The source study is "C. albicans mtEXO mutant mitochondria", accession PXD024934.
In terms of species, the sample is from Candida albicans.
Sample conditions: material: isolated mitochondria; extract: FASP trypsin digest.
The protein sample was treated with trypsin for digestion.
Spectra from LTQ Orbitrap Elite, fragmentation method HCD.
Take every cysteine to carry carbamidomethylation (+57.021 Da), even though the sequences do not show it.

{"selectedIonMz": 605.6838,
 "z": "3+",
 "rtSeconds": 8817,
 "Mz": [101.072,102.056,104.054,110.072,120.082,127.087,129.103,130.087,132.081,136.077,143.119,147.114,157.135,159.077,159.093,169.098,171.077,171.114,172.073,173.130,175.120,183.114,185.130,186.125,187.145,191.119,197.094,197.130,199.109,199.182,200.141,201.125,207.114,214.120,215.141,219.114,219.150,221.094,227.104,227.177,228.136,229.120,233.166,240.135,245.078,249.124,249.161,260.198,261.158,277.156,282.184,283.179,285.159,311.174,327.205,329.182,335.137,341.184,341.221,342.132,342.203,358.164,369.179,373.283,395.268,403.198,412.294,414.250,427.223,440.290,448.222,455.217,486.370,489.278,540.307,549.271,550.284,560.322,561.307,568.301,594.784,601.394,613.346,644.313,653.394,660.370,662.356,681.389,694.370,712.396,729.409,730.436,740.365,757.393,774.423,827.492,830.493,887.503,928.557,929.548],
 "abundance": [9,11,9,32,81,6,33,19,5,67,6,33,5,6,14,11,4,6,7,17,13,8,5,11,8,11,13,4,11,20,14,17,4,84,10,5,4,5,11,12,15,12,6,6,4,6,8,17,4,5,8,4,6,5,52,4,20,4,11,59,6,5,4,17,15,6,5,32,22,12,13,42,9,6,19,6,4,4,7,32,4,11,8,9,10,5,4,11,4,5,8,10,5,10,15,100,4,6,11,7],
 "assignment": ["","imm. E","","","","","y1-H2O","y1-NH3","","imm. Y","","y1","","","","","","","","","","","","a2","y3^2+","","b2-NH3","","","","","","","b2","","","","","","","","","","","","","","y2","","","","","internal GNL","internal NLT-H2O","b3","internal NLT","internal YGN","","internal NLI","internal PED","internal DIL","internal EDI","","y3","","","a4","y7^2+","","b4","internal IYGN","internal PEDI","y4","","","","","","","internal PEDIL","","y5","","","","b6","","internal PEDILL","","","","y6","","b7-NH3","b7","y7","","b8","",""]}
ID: VNLIYGNLTPEDILLK 99%
Modifications: none
Matched intensity: 56%
Cleavages seen: 13 of 15
Source protein: NADH-cytochrome b5 reductase 2 (MCR1, Q59M70)
Position in protein: 191-206